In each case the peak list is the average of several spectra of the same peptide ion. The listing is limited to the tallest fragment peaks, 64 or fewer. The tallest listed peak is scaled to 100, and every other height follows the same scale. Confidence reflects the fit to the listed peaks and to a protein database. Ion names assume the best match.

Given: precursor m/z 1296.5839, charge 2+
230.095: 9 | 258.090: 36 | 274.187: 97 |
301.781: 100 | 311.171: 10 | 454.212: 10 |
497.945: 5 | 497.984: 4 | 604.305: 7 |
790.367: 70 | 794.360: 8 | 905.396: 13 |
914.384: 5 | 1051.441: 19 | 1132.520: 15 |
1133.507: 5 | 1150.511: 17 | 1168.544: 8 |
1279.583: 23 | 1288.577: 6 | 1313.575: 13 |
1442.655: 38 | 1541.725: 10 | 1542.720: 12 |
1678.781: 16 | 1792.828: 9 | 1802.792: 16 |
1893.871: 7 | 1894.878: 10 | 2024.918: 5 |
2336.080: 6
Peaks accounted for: 274.19 [y2 +VR] | 604.31 [y5 +QSD] | 790.37 [y7 +GE] | 905.40 [y8 +D] | 1132.52 [y10 +NL] | 1279.58 [y11 +F] | 1442.66 [y12 +Y] | 1541.73 [y13 +V] | 1678.78 [y14 +H] | 1792.83 [y15 +N] | 1893.87 [y16 +T] | 2024.92 [y17 +M] | 258.09 [b2 +PC(cam)] | 454.21 [b4 +PV] | 914.38 [b8] | 1051.44 [b9 +H] | 1150.51 [b10 +V] | 1313.58 [b11 +Y] | 1802.79 [b15] | 230.10 [a2] | 311.17 [PVN internal] | 1133.51 [y10 iso1] | 1542.72 [y13 iso1] | 1894.88 [y16 iso1]
Leading candidate: PC(cam)PVNMTNHVYFNLDGEQSDVR
Conf.: high
Chemical formula: C110H166N32O37S2
Monoisotopic mass: 2591.1533 Da
Share of listed intensity explained: 77%
Bonds covered: 14 of 21
From protein: Aldose 1-epimerase (galM, P0A9C3)
Residues: 167-188

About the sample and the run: organism=Escherichia coli. MS2 fragmentation method: HCD.